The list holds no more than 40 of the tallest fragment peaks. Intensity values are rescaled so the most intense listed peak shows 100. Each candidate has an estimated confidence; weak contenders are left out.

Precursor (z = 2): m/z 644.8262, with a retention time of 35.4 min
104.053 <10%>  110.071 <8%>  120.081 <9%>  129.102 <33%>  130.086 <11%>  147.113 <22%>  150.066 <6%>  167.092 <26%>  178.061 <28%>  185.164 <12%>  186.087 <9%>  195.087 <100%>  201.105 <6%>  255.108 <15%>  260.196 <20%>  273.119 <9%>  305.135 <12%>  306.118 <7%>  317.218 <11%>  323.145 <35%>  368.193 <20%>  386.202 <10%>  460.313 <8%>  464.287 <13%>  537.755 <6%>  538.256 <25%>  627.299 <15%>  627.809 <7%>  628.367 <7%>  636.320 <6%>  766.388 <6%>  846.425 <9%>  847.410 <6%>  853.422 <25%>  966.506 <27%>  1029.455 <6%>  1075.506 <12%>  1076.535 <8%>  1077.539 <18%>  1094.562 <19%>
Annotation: y1 +K at 147.11; y2 +I at 260.20; y3 +G at 317.22; y4 +F at 464.29; y7 +NGM at 766.39; y8 +S at 853.42; y9 +L at 966.51; y10 +Q at 1094.56; b2 +GH at 195.09; b3 +Q at 323.15; b10 at 1029.46; y1-H2O at 129.10; y1-NH3 at 130.09; y10-NH3 at 1077.54; b3-H2O at 305.14; b3-NH3 at 306.12; a2 at 167.09; imm M at 104.05; imm H at 110.07; imm F at 120.08
Candidates, best first:
- GHQLSNGMFGIK 0.99
Elemental formula: C56H89N17O16S | Explained intensity: 65% | Backbone bonds with an ion: 8 of 11 | Observed mass: 1287.638 Da | Stretches of unproven order: G1-H2, N6-M8

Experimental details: This sample is of Maribacter sp. MAR_2009_72 origin. Recorded for this sample: strain: MAR_2009_72 (DSM 29384); material: cells; medium: HaHa_100V with 0.3 g/L casamino acids; treatment: galactose; dose: 2 g/L; time: harvest at OD600 0.25. The proteins underwent trypsin digestion. Fragmentation by HCD; spectra measured on Q Exactive HF.